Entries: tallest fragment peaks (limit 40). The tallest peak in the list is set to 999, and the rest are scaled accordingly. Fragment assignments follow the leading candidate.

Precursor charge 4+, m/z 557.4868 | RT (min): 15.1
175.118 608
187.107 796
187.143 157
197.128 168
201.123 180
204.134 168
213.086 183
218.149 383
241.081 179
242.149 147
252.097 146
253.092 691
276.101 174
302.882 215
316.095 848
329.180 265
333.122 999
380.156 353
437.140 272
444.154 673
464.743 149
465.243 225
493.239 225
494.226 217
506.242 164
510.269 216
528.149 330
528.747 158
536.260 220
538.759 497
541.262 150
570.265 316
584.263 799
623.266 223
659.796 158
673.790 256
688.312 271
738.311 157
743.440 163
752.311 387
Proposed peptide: no confident match

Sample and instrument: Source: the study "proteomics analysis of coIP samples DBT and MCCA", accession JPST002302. Sample species: Mus musculus. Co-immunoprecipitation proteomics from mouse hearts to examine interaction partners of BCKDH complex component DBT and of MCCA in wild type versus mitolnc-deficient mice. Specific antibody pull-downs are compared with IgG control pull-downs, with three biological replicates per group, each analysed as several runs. The sample: genotype: wild type; treatment: anti-MCCA antibody pull-down. The proteins underwent trypsin digestion. The mass spectrometer used was Q Exactive, with HCD as the fragmentation method.